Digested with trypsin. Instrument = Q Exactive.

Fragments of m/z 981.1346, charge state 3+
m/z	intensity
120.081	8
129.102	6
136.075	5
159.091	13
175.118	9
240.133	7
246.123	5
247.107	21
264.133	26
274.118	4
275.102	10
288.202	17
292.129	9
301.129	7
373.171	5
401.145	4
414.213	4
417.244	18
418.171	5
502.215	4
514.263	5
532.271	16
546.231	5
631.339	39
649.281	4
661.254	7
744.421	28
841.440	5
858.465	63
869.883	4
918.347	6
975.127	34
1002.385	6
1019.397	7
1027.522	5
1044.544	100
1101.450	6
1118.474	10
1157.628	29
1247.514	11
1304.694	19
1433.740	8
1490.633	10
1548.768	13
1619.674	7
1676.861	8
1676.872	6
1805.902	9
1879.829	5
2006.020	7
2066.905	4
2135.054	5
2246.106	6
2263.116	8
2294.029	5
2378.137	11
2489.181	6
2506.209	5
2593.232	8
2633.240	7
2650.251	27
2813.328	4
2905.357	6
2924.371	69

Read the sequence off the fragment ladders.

A neutral mass of 2940.382 Da follows from the precursor at m/z 981.1346 with charge 3+.

y ions, from the C-terminus, starting at water plus a proton (19.018):
y1 175.118: +156.100 = R
y2 288.202: +113.084 = L/I
y3 417.244: +129.042 = E
y4 532.271: +115.027 = D
y5 631.339: +99.068 = V
y6 744.421: +113.082 = L/I
y7 858.465: +114.044 = N
y8 1044.544: +186.079 = W
y9 1157.628: +113.084 = L/I
y10 1304.694: +147.066 = F
y11 1433.740: +129.046 = E
y12 1548.768: +115.028 = D
y13 1676.861: +128.093 = K
y14 1805.902: +129.041 = E
y16 2006.020: +200.118 = possibly L/I + S, or T + V (order not shown)
y17 2135.054: +129.034 = E
y18 2263.116: +128.062 = Q
y19 2378.137: +115.021 = D
y20 2506.209: +128.072 = Q
y21 2593.232: +87.023 = S
y22 2650.251: +57.019 = G
y23 2813.328: +163.077 = Y
MH+ - last y ion: 128.06 = Q

Partial sequence: QYGSQDQE(200.118 Da)EKDEFLWNLVDELR. I and L are not distinguished.

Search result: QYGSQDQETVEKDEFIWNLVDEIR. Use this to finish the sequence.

Gap 200.118 -> TV (200.116)
Total: 2940.378 Da calculated, 2940.382 Da from the precursor.

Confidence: confident
Ions assigned: 175.118 is y1 +R; 288.202 is y2 +I; 417.244 is y3 +E; 532.271 is y4 +D; 631.339 is y5 +V; 744.421 is y6 +L; 858.465 is y7 +N; 1044.544 is y8 +W; 1157.628 is y9 +I; 1304.694 is y10 +F; 1433.740 is y11 +E; 1548.768 is y12 +D; 1676.861 is y13 +K; 1805.902 is y14 +E; 2006.020 is y16 +TV; 2135.054 is y17 +E; 2263.116 is y18 +Q; 2378.137 is y19 +D; 2506.209 is y20 +Q; 2593.232 is y21 +S; 2650.251 is y22 +G; 2813.328 is y23 +Y; 292.129 is b2 +QY; 514.263 is y4-H2O; 841.440 is y7-NH3; 1027.522 is y8-NH3; 2246.106 is y18-NH3; 2489.181 is y20-NH3; 2633.240 is y22-NH3; 274.118 is b2-H2O; 275.102 is b2-NH3; 418.171 is b4-H2O; 546.231 is b5-H2O; 661.254 is b6-H2O; 1019.397 is b9-H2O; 1118.474 is b10-H2O; 1247.514 is b11-H2O; 1490.633 is b13-H2O; 1619.674 is b14-H2O; 1879.829 is b16-H2O; 2066.905 is b17-NH3; 2294.029 is b19-NH3; 264.133 is a2; 975.127 is parent-H2O+++; 301.129 is WN internal; 373.171 is EKD internal; 414.213 is IWN internal; 502.215 is EKDE internal; 120.081 is Imm-F; 136.075 is Imm-Y; 159.091 is Imm-W